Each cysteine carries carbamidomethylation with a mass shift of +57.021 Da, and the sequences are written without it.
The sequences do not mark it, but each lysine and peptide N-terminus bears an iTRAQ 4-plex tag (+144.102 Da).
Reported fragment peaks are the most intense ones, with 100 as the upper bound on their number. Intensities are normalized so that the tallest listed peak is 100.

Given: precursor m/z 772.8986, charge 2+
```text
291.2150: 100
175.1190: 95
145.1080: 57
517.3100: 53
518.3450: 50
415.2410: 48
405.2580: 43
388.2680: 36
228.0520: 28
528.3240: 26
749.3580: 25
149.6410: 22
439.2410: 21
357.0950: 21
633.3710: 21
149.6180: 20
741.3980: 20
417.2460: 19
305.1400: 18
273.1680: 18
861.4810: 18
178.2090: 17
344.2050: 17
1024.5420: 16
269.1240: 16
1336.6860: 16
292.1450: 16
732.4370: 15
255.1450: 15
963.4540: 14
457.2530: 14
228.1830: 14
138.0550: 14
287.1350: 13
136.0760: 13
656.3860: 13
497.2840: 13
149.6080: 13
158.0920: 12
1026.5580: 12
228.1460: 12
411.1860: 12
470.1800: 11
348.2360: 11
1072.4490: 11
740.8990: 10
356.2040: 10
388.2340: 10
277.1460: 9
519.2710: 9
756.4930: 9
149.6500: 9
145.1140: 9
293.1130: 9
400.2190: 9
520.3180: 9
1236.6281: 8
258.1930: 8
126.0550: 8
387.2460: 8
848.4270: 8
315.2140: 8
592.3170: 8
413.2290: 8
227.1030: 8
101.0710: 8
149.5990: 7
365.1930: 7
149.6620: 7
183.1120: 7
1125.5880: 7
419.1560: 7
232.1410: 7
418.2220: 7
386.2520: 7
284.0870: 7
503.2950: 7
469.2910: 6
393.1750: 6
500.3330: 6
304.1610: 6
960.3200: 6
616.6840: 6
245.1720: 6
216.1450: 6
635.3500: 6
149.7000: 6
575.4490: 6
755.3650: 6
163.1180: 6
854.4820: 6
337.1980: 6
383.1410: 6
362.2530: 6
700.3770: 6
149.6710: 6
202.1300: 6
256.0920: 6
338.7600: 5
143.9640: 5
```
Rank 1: M[Oxidation]QTYEVDLNK (confidence 0.99)
Formula: C61[13C]6H109N15[15N]2O22S
Precursor error: +2.0 ppm
Intensity explained: 33%
Cleavages seen: 9 of 9
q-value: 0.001
Fragment annotation:
101.0710	imm. Q
136.0760	imm. Y
145.1080	cleaved tag
291.2150	y1
292.1450	b1
356.2040	b2-CH4SO
387.2460	y2-H2O
388.2340	y2-NH3
393.1750	internal QTY
405.2580	y2
457.2530	b3-CH4SO
500.3330	y3-H2O
518.3450	y3
633.3710	y4
732.4370	y5
740.8990	p-CH4SO++
749.3580	b5-CH4SO
848.4270	b6-CH4SO
861.4810	y6
963.4540	b7-CH4SO
1024.5420	y7
1125.5880	y8
1236.6281	y9-NH3

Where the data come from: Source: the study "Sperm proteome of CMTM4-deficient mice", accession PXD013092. The origin of the sample is Mus musculus. The peptides result from digestion with trypsin. These spectra were measured on Q Exactive.